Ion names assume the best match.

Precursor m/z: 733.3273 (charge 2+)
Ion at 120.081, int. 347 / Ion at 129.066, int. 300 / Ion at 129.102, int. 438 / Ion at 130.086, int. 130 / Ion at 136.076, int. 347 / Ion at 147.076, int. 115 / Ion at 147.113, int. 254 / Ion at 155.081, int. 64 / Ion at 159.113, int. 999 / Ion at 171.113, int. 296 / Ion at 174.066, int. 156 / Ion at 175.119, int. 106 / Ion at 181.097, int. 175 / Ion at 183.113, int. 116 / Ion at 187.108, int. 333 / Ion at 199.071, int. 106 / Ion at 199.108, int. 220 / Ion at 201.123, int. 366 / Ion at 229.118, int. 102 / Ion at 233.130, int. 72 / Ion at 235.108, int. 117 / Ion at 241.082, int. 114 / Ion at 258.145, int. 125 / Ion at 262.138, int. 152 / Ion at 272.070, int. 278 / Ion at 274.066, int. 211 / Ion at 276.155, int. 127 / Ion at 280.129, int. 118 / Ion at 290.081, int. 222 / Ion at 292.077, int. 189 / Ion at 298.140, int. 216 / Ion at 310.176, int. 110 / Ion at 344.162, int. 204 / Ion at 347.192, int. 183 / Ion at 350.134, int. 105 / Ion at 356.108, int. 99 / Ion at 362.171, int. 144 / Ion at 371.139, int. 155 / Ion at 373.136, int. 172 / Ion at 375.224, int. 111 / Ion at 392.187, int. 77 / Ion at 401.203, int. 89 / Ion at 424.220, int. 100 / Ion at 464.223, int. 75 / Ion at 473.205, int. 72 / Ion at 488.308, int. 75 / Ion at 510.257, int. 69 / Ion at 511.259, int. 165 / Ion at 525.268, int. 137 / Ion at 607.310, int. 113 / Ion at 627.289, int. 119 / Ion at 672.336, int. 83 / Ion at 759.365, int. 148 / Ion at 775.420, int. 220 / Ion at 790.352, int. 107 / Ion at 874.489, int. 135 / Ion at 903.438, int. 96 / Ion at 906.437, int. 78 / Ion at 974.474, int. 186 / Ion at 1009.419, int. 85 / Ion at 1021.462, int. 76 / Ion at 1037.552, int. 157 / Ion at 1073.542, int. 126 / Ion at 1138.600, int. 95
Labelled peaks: {"159.113": "a2", "129.102": "y1-H2O", "120.081": "imm. F", "136.076": "imm. Y", "187.108": "b2", "147.113": "y1", "298.140": "b3-H2O", "759.365": "y6", "525.268": "y4", "130.086": "y1-NH3", "310.176": "y2", "350.134": "int DFS", "424.220": "y3", "672.336": "y5", "906.437": "y7", "1021.462": "y8"}
Proposed peptide: SVEEDFSFTNYK (confidence 99%)
Modified residues: none | Monoisotopic mass: 1464.6409 Da | Error: -0.6 ppm | Explained intensity: 36% | Order taken from the database: S1-V2

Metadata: Species listed for the study: Spodoptera frugiperda and Trichoplusia ni. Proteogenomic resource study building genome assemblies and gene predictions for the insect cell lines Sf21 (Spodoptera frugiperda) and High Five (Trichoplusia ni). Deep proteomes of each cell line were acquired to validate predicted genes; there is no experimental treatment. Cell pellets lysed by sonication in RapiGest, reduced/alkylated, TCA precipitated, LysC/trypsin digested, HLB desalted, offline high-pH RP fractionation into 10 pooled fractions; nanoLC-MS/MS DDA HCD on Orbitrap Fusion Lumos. Recorded for this sample: strain: Sf21; material: cells; extract: tryptic peptides, high pH reversed-phase prefractionated; method: MaxQuant Andromeda peak list, HCD FTMS. The proteins were cleaved with trypsin. The peak lists were processed by MaxQuant, which moves fragments of known charge to their 1+ m/z.